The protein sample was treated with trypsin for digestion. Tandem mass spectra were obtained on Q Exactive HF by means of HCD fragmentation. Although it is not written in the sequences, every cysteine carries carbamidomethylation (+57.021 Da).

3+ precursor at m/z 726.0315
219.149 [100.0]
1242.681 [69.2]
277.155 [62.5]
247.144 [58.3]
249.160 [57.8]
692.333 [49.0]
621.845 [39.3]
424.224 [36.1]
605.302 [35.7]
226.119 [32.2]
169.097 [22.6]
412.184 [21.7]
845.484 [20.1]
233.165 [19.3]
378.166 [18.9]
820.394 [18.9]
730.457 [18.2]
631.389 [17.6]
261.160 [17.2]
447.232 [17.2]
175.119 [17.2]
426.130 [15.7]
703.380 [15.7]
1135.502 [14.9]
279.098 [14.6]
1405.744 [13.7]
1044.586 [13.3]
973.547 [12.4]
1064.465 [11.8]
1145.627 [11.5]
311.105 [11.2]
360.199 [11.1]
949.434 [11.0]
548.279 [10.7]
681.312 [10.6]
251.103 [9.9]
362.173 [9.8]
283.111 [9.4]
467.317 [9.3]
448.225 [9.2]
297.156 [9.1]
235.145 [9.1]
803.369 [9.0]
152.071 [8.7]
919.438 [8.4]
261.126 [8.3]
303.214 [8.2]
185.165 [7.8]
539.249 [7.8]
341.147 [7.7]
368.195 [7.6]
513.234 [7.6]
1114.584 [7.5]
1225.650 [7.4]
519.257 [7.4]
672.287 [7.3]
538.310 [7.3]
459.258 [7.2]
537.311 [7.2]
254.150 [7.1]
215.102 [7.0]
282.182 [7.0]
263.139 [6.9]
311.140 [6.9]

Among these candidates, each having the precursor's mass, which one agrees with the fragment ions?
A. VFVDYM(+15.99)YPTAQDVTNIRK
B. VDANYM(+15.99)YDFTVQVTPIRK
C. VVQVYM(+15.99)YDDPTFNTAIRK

Option A. Ion types: b and y; matched: 12 for A, 2 for B and 1 for C.

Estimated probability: 0.99
Assignments: 219.15 [a2], 247.14 [b2], 303.21 [y2], 362.17 [int(FVD)], 378.17 [int(VDY)], 426.13 [int(DYM(+15.99))], 513.23 [int(PTAQD)], 621.85 [y11 2+], 631.39 [y5], 703.38 [y12 2+], 730.46 [y6], 845.48 [y7], 973.55 [y8], 1044.59 [y9], 1145.63 [y10], 1225.65 [y11-NH3], 1242.68 [y11], 1405.74 [y12]
Another precursor seems to contribute: LYFLYDPQADEQSGTSGQR (3+, m/z 725.67): 175.12 [y1], 277.16 [b2], 360.20 [y3], 424.22 [b3], 447.23 [y4], 537.31 [b4], 548.28 [y5], 605.30 [y6], 692.33 [y7], 820.39 [y8], 949.43 [y9], 1064.47 [y10], 1135.50 [y11]